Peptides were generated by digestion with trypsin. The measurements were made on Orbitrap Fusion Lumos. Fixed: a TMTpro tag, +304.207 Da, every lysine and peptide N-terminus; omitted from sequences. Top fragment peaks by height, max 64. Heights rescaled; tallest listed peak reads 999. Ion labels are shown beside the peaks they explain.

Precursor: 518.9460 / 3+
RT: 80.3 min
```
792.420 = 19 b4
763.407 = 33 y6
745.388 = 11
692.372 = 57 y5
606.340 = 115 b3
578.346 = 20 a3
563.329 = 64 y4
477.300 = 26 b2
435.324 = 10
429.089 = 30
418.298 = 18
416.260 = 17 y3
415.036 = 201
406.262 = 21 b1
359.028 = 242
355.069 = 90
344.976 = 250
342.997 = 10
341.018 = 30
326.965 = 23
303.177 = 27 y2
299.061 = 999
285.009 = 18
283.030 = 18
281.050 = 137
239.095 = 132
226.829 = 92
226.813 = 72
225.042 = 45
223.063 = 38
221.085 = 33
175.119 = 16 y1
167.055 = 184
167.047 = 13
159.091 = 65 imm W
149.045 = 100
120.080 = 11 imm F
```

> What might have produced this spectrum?
TAEWAEFLQR 99%

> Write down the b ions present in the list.
b1, b2, b3 and b4.

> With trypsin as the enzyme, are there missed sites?
There are none.

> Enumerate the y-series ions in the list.
y1, y2, y3, y4, y5 and y6.

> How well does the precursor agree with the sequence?
theoretical_mz=518.9460; error=-0.1 ppm.